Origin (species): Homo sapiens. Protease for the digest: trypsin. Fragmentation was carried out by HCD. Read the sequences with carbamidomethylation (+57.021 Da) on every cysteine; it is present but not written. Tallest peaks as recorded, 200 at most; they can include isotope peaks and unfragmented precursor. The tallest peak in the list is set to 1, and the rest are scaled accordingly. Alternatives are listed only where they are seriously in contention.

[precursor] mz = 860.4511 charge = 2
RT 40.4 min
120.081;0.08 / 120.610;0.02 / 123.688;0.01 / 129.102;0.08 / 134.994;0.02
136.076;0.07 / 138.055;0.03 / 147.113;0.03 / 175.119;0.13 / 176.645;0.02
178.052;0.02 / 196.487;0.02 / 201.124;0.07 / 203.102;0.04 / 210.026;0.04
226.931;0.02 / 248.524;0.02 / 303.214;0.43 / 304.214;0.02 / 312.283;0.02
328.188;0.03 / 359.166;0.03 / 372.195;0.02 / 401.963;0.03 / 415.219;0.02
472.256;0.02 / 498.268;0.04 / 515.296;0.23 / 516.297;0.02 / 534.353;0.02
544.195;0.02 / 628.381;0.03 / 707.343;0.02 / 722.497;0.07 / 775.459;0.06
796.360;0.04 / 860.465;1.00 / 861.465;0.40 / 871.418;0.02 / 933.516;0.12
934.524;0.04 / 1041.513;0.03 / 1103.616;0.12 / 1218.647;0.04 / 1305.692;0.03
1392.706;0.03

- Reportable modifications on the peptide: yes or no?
  Yes, this peptide carries deamidation on N6.

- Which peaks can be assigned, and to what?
  175.12 [y1] | 303.21 [y2] | 515.30 [y4] | 628.38 [y5] | 775.46 [y6] | 933.52 [y8] | 1103.62 [y10] | 1218.65 [y11] | 1305.69 [y12] | 1392.71 [y13] | 328.19 [b3] | 415.22 [b4] | 498.27 [y4-17] | 201.12 [internal IS] | 120.08 [imm(F)] | 516.30 [y4 13C] | 934.52 [y8 13C]

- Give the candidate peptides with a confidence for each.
  VDISSN(deam)GLGTFIPDKR [0.99]

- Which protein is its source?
  Cation channel sperm-associated auxiliary subunit gamma (CATSPERG, Q6ZRH7), residues 184 to 199.